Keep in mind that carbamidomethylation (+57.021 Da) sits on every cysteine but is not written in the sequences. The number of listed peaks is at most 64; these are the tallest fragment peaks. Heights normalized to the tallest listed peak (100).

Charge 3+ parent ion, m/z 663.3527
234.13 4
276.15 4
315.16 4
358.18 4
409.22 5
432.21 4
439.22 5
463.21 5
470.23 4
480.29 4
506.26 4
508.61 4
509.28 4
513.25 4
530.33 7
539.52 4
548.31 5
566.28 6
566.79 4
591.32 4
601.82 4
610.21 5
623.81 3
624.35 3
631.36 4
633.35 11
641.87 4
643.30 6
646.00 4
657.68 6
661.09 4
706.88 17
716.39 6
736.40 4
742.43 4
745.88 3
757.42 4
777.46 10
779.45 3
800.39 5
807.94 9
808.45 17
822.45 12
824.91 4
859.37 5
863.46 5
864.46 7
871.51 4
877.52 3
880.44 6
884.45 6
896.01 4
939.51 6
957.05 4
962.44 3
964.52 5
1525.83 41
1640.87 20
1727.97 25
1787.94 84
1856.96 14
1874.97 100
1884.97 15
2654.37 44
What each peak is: [(276.15, "y2"), (463.21, "b4"), (624.35, "y10-18^2"), (631.36, "y5"), (633.35, "y10^2"), (657.68, "prec-17^3"), (706.88, "y11^2"), (1525.83, "y12"), (1640.87, "y13"), (1787.94, "y14"), (1856.96, "y15-18"), (1874.97, "y15")]
Candidate: LSFDLFRPYAFLLEEK
P(correct): 98%
PTMs: none; Formula: C97H142N20O25; Calculated mass: 1987.0455 Da; Precursor error: -4.6 ppm; Explained intensity: 48%; Cleavages seen: 8 of 15; Observed mass: 1987.036 Da

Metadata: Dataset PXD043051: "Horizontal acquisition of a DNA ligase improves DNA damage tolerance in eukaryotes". The analysed material came from Adineta vaga. Sample details: material: whole animal soluble protein extract. Digestion protease: trypsin. The mass spectrometer was timsTOF Pro.